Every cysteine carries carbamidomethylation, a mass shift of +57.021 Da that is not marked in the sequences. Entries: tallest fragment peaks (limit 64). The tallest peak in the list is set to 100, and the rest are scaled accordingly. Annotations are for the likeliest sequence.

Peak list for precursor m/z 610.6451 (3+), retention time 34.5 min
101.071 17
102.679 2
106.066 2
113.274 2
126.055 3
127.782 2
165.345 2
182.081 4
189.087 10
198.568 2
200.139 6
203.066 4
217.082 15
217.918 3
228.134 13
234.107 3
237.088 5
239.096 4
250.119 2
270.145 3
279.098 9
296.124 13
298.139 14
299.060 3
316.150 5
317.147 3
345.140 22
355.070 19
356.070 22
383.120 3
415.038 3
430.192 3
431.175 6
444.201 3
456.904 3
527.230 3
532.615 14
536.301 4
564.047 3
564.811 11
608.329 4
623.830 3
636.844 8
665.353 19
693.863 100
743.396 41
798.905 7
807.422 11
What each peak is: 101.071 (imm Q) | 189.087 (a2) | 200.139 (int(QV-CO)) | 217.082 (b2) | 228.134 (int(QV)) | 317.147 (a3) | 345.140 (b3) | 444.201 (b4) | 536.301 (y12++) | 564.811 (y13++) | 608.329 (y14++) | 636.844 (y15++) | 665.353 (y16++) | 693.863 (y17++) | 743.396 (y18++) | 798.905 (y19-NH3++) | 807.422 (y19++)
Possible sequences:
* SEQVGGGSGGAGRGGAASRVL (strong)
Modified residues: none
Molecular formula: C72H124N28O28
Mass error: -0.3 ppm
Intensity explained: 64%
Bonds covered: 8 of 20
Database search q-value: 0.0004
Protein's organism: Homo sapiens
Neutral mass: 1828.913 Da

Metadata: The sample material stems from Homo sapiens. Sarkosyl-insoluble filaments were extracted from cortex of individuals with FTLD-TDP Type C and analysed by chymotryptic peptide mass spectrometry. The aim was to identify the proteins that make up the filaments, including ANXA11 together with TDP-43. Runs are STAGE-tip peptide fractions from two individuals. The sample: material: prefrontal cortex, sarkosyl-insoluble filament extract; clinical group: FTLD-TDP type C; extract: sarkosyl-insoluble, chymotrypsin digest; fraction: 5. The digest was prepared with chymotrypsin. Instrument used: Q Exactive Plus. Fragmentation used: HCD.